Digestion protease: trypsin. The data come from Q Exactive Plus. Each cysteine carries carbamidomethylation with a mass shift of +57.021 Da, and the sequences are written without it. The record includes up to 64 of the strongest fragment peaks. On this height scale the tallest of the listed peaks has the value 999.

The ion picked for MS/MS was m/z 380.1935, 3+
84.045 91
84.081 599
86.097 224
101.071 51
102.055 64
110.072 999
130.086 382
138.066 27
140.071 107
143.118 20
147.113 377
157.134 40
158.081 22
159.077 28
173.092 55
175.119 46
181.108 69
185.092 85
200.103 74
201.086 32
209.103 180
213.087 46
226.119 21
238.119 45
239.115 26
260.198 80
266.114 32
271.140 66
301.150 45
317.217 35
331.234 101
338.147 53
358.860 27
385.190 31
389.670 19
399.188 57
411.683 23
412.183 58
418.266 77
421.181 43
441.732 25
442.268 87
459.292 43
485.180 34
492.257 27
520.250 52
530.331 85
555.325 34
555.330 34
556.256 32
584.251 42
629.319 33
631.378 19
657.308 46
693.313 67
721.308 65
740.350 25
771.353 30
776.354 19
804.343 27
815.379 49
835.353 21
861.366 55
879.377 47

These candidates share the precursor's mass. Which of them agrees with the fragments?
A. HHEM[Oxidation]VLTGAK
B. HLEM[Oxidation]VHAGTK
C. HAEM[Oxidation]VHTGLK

C, that is, HAEM[Oxidation]VHTGLK. Count the b and y ions that match: 2 for A, 1 for B and 12 for C.

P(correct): 99%
Peak identities: {"y_1": 147.11, "y_2": 260.20, "y_3": 317.22, "y_4": 418.27, "y_5": 555.33, "b_2": 209.10, "b_3": 338.15, "b_4": 485.18, "b_5": 584.25, "b_6": 721.31, "b_7(2+)": 411.68, "b_8": 879.38, "y_1-NH3": 130.09, "y_9-H2O(2+)": 492.26, "b_4-CH4SO": 421.18, "b_5-CH4SO": 520.25, "b_6-CH4SO": 657.31, "b_7-H2O": 804.34, "b_8-CH4SO": 815.38, "b_8-H2O": 861.37, "a_2": 181.11, "a_5": 556.26, "a_6": 693.31, "precursor-CH4SO(3+)": 358.86, "internal TG": 159.08, "internal AE-CO": 173.09, "internal AE": 201.09, "internal HT": 239.12, "E-H2O immonium": 84.05, "K-NH3 immonium": 84.08, "L/I immonium": 86.10, "E immonium": 102.06, "H immonium": 110.07}